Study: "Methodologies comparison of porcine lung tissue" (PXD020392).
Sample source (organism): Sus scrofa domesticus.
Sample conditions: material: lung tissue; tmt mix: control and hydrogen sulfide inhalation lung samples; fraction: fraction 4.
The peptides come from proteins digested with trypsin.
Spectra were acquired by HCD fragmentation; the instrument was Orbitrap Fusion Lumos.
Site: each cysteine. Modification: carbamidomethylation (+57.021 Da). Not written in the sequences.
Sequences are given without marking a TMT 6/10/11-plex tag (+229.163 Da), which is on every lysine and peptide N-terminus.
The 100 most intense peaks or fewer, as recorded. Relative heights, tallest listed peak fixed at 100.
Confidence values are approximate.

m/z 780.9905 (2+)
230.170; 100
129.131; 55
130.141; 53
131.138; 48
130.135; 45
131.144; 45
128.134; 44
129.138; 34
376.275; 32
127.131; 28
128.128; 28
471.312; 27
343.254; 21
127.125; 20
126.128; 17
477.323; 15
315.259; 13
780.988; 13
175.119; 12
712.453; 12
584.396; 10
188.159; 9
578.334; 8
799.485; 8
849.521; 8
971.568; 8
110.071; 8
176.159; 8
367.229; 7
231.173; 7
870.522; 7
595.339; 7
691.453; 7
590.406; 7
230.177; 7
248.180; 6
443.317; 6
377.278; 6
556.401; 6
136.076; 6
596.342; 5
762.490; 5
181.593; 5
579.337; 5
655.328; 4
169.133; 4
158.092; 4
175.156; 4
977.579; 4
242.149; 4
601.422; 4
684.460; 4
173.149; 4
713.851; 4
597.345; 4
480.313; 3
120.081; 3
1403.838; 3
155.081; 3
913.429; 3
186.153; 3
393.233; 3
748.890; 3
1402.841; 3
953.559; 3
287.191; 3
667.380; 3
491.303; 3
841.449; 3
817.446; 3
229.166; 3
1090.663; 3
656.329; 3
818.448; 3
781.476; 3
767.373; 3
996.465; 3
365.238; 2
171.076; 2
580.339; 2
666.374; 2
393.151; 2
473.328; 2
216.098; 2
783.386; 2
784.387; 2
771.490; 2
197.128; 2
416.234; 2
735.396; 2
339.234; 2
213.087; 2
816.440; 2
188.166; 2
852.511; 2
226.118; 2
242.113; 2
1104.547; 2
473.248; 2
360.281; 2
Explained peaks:
ion	m/z
y1 +K	376.275
y2 +T	477.323
y3 +I	590.406
y4 +T	691.453
y5 +A	762.490
y6 +S	849.521
y7 +Q	977.579
y8 +L	1090.663
b1 +L	343.254
b2 +Q	471.312
b3 +L	584.396
b4 +Q	712.453
b5 +S	799.485
b6 +A	870.522
b7 +T	971.568
b6-H2O	852.511
b7-H2O	953.559
a1	315.259
a2	443.317
a3	556.401
a4	684.460
a5	771.490
prec²⁺	780.988
tag ion	230.170
reporter ion	126.128
reporter ion	127.125
reporter ion	127.131
reporter ion	128.128
reporter ion	128.134
reporter ion	129.131
reporter ion	129.138
reporter ion	130.135
reporter ion	130.141
reporter ion	131.138
reporter ion	131.144
tag ion isotope	231.173
y1 isotope	377.278
Best match: LQLQSATITK
ID confidence: very strong
PTMs: only the fixed ones; Elemental formula: C64[13C]8H127N15[15N]2O20; Calculated monoisotopic mass: 1559.9652 Da; Mass error: +0.8 ppm; Explained intensity: 76%; Bonds covered: 9 of 9; Precursor neutral mass: 1559.966 Da